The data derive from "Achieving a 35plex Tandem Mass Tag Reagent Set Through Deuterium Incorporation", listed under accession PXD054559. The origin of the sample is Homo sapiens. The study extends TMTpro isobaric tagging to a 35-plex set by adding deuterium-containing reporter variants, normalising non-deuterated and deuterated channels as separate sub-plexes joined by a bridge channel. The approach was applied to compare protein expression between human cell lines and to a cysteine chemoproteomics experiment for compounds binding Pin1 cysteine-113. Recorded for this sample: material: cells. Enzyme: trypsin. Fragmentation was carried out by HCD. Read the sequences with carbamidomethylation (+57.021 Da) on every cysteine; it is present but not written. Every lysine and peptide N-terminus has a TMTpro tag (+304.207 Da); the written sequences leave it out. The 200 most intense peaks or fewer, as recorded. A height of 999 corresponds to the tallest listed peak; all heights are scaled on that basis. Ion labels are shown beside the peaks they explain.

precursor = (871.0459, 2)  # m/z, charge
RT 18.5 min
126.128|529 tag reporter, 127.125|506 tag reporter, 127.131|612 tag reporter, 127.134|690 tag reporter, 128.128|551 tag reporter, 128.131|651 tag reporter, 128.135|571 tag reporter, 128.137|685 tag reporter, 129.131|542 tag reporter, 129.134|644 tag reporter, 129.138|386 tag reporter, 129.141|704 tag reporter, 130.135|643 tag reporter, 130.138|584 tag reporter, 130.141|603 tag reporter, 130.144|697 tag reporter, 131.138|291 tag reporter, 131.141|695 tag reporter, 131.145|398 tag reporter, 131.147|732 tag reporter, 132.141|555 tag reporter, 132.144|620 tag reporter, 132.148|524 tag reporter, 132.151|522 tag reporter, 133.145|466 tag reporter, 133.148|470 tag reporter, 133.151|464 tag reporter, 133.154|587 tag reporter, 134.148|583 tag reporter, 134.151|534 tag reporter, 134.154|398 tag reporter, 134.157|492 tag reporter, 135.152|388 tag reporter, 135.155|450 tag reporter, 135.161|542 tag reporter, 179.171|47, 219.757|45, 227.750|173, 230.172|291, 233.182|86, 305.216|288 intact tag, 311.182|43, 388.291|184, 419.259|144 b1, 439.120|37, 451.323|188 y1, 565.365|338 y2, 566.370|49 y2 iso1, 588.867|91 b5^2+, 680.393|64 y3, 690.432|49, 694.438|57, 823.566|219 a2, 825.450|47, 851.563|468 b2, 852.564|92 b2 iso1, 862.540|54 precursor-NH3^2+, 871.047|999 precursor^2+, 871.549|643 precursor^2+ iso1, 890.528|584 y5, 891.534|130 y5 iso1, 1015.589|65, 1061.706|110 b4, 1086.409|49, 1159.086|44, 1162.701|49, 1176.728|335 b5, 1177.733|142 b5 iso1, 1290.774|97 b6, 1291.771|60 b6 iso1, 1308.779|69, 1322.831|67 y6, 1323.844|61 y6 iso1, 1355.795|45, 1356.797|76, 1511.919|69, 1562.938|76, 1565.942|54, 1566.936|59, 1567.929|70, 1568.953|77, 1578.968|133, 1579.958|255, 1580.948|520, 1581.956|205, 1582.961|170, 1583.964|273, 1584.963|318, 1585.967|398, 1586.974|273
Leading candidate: NKPLDNK (confidence 95%)
Modifications: only the fixed ones | Theoretical neutral mass: 1740.0716 Da | Mass error: +3.3 ppm | Share of listed intensity explained: 85% | Cleavages seen: 5 of 6 | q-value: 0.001 | Source protein: E3 ubiquitin-protein ligase RBBP6 (RBBP6, Q7Z6E9) | Position in protein: 1137-1143 | Protein's organism: Homo sapiens | Measured neutral mass: 1740.077 Da